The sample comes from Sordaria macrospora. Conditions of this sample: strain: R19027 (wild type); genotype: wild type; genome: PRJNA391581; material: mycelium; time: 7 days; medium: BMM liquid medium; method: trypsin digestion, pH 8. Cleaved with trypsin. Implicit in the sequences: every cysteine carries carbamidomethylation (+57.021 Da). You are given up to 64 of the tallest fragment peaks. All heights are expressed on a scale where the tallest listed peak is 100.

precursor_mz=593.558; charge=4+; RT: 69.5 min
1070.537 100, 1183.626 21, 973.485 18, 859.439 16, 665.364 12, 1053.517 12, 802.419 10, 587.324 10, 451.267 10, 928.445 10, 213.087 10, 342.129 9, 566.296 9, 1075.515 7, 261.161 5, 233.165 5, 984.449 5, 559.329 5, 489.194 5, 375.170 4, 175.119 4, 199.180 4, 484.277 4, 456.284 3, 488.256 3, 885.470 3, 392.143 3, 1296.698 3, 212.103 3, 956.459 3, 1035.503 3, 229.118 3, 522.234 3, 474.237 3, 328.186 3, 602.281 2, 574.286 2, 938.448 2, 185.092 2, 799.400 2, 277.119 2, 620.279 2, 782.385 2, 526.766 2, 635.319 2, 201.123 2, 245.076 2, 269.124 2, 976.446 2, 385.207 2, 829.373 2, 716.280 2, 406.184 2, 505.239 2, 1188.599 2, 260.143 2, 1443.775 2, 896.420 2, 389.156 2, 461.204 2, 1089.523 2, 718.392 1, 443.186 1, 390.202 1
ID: MKDIVPDEFLLPNGHVDYLR (prob. 99%)
Chemical formula: C108H167N27O31S
Explained intensity: 85%
Source protein: Threonine dehydratase (SMACR_07383, A0A8S8ZL54)
Protein positions: 99-118
Explained peaks: y(1) = 175.119; internal PD-CO = 185.092; internal DI-CO = 201.123; internal PN = 212.103; internal PD = 213.087; internal DI = 229.118; internal FL-CO = 233.165; internal DE = 245.076; b(2) = 260.143; internal FL = 261.161; internal PNG = 269.124; internal EF = 277.119; internal DIV = 328.186; internal PDE = 342.129; b(3) = 375.170; internal EFL = 390.202; internal DEF = 392.143; internal PNGH = 406.184; y(3) = 451.267; b(4) = 488.256; y(9)-H2O^2 = 526.766; a(5) = 559.329; y(4) = 566.296; b(5) = 587.324; internal PDEFL = 602.281; internal PNGHVD = 620.279; y(5) = 665.364; b(7) = 799.400; y(6) = 802.419; y(7) = 859.439; b(8) = 928.445; y(8)-NH3 = 956.459; y(8) = 973.485; y(9)-NH3 = 1053.517; y(9) = 1070.537; b(9) = 1075.515; y(10) = 1183.626; b(10) = 1188.599; y(11) = 1296.698; y(12) = 1443.775
Likely co-fragmented peptide: KLDVISNDLFIEAM[Oxidation]R (3+, m/z 593.98): b(4) = 456.284; y(4) = 522.234; y(5) = 635.319; y(6) = 782.385; b(8) = 885.470